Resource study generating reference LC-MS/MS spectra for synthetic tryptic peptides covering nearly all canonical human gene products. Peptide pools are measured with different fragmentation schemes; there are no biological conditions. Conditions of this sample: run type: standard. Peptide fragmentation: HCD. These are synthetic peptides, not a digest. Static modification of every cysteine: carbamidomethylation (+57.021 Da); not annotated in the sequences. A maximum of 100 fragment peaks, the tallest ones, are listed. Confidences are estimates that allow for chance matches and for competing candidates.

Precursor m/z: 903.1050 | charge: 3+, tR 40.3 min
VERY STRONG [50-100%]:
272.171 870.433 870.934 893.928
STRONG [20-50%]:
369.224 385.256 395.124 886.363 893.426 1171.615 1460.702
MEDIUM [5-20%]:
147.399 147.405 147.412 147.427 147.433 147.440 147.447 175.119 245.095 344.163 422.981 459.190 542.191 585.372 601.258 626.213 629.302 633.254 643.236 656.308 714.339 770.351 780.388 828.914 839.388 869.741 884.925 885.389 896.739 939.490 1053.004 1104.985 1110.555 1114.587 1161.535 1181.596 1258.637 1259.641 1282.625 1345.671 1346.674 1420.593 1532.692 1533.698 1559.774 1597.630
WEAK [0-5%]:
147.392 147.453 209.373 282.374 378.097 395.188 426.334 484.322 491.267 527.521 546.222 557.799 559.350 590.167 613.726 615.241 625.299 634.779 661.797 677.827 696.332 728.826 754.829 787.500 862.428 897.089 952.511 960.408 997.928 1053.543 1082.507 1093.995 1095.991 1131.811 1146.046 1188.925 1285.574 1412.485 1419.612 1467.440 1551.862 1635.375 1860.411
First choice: STHVGFPENLTNGATAGNGDDGLIPPR
ID confidence: good, 90%
Share of listed intensity explained: 16%
Annotation:
272.17: y2
369.22: y3
1110.56: y11
939.49: y9
1161.54: b24-NH3++
884.93: b18++
1282.63: y13
175.12: y1
629.30: b6
1181.60: y12
1104.99: b23-NH3++
897.09: prec-H2O+++
1053.54: y10
1082.51: b10
677.83: b13++